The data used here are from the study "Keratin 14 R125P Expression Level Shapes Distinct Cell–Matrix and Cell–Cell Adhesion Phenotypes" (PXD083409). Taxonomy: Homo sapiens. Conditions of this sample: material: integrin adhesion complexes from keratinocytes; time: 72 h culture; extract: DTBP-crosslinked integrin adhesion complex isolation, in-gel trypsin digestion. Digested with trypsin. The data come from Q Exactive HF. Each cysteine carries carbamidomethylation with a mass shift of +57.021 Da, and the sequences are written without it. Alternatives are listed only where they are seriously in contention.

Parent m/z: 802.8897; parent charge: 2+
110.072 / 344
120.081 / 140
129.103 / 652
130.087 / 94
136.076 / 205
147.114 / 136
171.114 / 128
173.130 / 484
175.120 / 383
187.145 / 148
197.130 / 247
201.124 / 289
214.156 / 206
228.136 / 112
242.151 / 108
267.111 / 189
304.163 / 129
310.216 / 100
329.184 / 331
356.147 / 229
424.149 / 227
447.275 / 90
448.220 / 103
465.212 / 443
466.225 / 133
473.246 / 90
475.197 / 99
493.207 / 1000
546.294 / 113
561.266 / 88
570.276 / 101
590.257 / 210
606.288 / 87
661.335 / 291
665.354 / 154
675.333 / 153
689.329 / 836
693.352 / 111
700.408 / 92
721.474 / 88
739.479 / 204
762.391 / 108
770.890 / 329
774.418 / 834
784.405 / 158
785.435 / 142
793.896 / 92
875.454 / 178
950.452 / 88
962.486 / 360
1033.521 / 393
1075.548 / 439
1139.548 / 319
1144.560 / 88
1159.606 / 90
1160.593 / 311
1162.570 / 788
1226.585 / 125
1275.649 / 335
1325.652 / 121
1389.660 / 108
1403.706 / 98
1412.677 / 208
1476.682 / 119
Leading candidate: KSYSPYDM[+15.9949]LESIR, 80%; else KSYSP[+15.9949]YDMLESIR, 5%
Neutral mass: 1603.765 Da
Fragment ions (first sequence):
| m/z | ion |
|---|---|
| 136.076 | imm(Y) |
| 175.120 | y1 |
| 448.220 | b4-H2O |
| 466.225 | b4 |
| 561.266 | y9-H2O^2 |
| 570.276 | y9^2 |
| 700.408 | y6-CH4SO |
| 770.890 | precursor-CH4SO^2 |
| 793.896 | precursor-H2O^2 |
| 1075.548 | y9-CH4SO |
| 1139.548 | y9 |
| 1226.585 | y10 |
| 1325.652 | y11-CH4SO |
| 1389.660 | y11 |
| 1412.677 | y12-CH4SO |
| 1476.682 | y12 |